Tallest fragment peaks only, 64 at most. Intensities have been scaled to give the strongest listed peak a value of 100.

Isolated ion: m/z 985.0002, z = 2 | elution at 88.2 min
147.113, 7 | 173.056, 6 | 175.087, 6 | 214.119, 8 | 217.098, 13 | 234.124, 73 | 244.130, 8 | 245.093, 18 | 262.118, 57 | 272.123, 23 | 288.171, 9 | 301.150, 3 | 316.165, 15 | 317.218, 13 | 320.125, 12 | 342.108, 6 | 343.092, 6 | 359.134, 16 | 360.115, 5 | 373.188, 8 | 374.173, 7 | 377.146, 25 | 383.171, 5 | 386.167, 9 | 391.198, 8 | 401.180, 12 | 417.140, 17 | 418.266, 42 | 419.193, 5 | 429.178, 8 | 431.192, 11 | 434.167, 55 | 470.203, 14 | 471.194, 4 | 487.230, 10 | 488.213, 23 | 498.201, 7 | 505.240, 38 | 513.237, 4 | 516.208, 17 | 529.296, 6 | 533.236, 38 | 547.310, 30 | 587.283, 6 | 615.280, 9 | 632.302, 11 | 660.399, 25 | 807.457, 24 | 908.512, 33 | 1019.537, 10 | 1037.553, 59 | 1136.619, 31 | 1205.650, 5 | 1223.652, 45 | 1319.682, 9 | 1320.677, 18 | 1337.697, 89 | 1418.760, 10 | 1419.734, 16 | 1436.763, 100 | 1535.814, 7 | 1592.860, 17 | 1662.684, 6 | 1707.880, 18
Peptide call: NFDGVVNSVETFLETGIK (confident, 99%)
Elemental formula: C88H137N21O30
Precursor error: +0.9 ppm
Share of listed intensity explained: 83%
Bonds covered: 15 of 17
Source protein: AT14148p (Sccpdh1, Q9VN86)
Position in protein: 159-176
Matched peaks: 1436.76 [y13], 1337.70 [y12], 234.12 [a2], 1037.55 [y9], 262.12 [b2], 434.17 [b4], 1223.65 [y11], 418.27 [y4], 505.24 [a5], 533.24 [b5], 908.51 [y8], 1136.62 [y10], 547.31 [y5], 377.15 [b3], 660.40 [y6], 807.46 [y7], 272.12 [internal DGV], 1707.88 [y16], 1320.68 [y12-NH3], 245.09 [b2-NH3], 1592.86 [y15], 417.14 [b4-NH3], 516.21 [b5-NH3], 1419.73 [y13-NH3], 359.13 [b3-H2O], 317.22 [y3], 320.13 [internal FDG], 632.30 [b6], 1418.76 [y13-H2O], 1019.54 [y9-H2O], 1319.68 [y12-H2O], 615.28 [b6-NH3], 214.12 [internal VN], 147.11 [y1], 529.30 [y5-H2O], 173.06 [internal DG], 419.19 [internal FDGV], 1205.65 [y11-H2O], 360.12 [b3-NH3], 301.15 [internal VNS]

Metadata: The sample material stems from Drosophila melanogaster. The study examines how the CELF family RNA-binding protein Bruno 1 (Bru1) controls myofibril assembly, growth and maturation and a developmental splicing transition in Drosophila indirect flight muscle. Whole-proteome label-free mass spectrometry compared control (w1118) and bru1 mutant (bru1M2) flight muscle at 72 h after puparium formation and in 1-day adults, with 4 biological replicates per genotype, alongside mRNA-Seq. Recorded for this sample: material: flight muscle. Proteins were cut into peptides with trypsin. Recorded with HCD fragmentation (instrument: Q Exactive HF).